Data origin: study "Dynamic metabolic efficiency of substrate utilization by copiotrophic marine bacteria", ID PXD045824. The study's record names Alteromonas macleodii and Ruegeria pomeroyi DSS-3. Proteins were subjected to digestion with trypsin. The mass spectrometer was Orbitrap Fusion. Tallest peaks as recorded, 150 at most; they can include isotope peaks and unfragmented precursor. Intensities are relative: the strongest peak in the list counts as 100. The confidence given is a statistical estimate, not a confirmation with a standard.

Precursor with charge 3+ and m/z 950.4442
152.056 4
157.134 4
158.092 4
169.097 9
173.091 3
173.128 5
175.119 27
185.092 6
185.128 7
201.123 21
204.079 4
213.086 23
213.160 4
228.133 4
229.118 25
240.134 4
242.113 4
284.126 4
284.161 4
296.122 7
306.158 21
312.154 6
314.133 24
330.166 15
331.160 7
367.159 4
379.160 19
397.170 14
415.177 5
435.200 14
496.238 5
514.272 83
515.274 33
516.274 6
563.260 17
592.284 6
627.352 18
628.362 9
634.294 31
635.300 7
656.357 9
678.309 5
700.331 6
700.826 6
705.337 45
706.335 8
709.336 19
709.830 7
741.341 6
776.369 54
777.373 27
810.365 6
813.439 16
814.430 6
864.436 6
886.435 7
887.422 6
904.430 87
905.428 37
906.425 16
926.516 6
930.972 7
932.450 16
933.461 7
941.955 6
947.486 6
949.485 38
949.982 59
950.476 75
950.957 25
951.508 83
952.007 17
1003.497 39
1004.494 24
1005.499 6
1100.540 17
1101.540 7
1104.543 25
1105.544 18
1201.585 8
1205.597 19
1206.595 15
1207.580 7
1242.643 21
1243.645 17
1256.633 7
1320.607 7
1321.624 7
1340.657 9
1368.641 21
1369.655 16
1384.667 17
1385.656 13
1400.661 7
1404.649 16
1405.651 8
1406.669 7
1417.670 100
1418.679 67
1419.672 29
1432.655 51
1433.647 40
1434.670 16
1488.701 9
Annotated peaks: 158.092 is y1-NH3, 169.097 is internal-PA, 173.091 is internal-AT, 175.119 is y1, 185.092 is internal-DP-CO, 201.123 is a2, 213.086 is internal-DP, 228.133 is internal-VQ, 229.118 is b2, 284.126 is internal-DPA, 296.122 is internal-PDT-H2O, 306.158 is y2, 312.154 is b3-H2O, 314.133 is internal-PDT, 330.166 is b3, 435.200 is y3, 563.260 is y4, 592.284 is b11-H2O++, 634.294 is y5, 635.300 is y5 iso1, 700.331 is y13-H2O++, 700.826 is y13-NH3++, 705.337 is y6, 706.335 is y6 iso1, 709.336 is y13++, 776.369 is y7, 777.373 is y7 iso1, 904.430 is y8, 905.428 is y8 iso1, 906.425 is y8 iso2, 932.450 is b8, 933.461 is b8 iso1, 1003.497 is y9, 1004.494 is y9 iso1, 1005.499 is y9 iso2, 1100.540 is b10, 1101.540 is b10 iso1, 1104.543 is y10, 1105.544 is y10 iso1, 1201.585 is b11, 1205.597 is y11, 1206.595 is y11 iso1, 1320.607 is y12, 1400.661 is y13-NH3, 1404.649 is a13, 1405.651 is a13 iso1, 1417.670 is y13, 1418.679 is y13 iso1, 1419.672 is y13 iso2, 1432.655 is b13, 1433.647 is b13 iso1, 1488.701 is y14
Likeliest peptide: VETLM(+15.99)ARDPATC(+57.02)APDTTVQAAAQEMR
Confidence: 99%
Elemental formula: C115H193N35O43S3
Intensity explained: 58%
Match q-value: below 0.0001
From protein: Nucleotidyltransferase/CBS/cyclic nucleotide-binding domain protein (SPO1809, Q5LSF9)
Position in protein: 144-169
Species: Ruegeria pomeroyi
Observed mass: 2848.311 Da
Order not shown by the fragments: V1-E2, L4-D8, P9-A10